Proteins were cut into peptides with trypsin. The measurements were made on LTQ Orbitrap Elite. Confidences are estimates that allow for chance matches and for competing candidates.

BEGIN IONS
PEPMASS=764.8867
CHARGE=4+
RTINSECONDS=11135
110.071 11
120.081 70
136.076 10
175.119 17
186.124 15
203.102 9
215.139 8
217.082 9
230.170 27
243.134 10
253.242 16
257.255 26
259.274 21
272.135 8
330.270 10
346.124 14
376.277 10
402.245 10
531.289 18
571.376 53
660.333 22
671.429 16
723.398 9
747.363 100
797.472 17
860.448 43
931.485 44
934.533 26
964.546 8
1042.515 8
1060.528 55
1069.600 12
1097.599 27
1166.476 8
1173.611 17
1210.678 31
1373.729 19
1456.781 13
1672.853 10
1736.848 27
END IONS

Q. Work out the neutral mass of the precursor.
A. A neutral mass of 3055.518 Da follows from (m/z − 1.00728) × 4.

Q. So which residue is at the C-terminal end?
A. Arginine (R).

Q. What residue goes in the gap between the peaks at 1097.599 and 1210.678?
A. With a residue mass of 113.084, leucine or isoleucine (L/I) matches the gap of 113.079.

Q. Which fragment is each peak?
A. 175.119 y1 | 402.245 y3 | 531.289 y4 | 660.333 y5 | 747.363 y6 | 860.448 y7 | 931.485 y8 | 1060.528 y9 | 1173.611 y10 | 571.376 b3 | 797.472 b5 | 934.533 b6 | 1097.599 b7 | 1210.678 b8 | 1736.848 b12 | 272.135 y2-NH3 | 1042.515 y9-H2O | 1456.781 b10-H2O | 1672.853 b12-CH4SO | 186.124 a2 | 1069.600 a7 | 215.139 internal-LE-CO | 217.082 internal-SE | 243.134 internal-LE | 346.124 internal-SEE | 110.071 immonium H | 120.081 immonium F | 136.076 immonium Y | 230.170 intact tag

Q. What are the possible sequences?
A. NVK(tmt)PEHYLYTM(ox)DFLEAISEELNR, probability 99%

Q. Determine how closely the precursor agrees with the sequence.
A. m/z calculated: 764.8864. Resulting error: +0.4 ppm.

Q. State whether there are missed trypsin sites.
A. The peptide contains none.

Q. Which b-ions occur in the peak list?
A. b3, b5, b6, b7, b8 and b12.

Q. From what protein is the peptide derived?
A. Isocitrate dehydrogenase [NADP] (I1VYX5), residues 422 to 444 (not unique: other genes encoding it, 2).